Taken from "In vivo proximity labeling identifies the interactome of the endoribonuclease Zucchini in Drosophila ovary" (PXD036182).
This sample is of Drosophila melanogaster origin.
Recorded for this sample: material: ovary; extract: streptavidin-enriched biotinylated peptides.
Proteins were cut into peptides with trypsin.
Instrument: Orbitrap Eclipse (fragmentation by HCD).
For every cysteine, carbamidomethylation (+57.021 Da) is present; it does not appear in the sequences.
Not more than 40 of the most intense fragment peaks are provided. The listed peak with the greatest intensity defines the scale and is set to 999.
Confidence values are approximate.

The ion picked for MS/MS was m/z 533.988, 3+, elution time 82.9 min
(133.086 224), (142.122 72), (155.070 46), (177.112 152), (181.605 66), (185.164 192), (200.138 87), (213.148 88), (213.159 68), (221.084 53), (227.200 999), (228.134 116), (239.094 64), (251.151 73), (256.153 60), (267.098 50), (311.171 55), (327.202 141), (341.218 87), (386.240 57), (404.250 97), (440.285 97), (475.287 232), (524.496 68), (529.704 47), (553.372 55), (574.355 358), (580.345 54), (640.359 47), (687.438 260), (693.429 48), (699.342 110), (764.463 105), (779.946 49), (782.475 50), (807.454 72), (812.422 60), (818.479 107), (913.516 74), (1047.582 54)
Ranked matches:
  VINLLASAMLVAGTVK [almost certain]
Calculated monoisotopic mass: 1598.9429 Da
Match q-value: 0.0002
Residues the ladder does not order: V1-I2, A6-A8, G13-K16
Ion assignments: {"y6": 574.355, "y7": 687.438, "y5": 475.287, "a2": 185.164, "b3": 327.202, "int(IN)": 228.134, "y8": 818.479, "b8-H2O": 764.463, "b4": 440.285, "y4": 404.250, "int(IN-CO)": 200.138, "int(INL)": 341.218, "b9": 913.516, "b2": 213.159, "y4-H2O": 386.240, "b5": 553.372, "y11": 1047.582, "b8": 782.475, "b7-H2O": 693.429}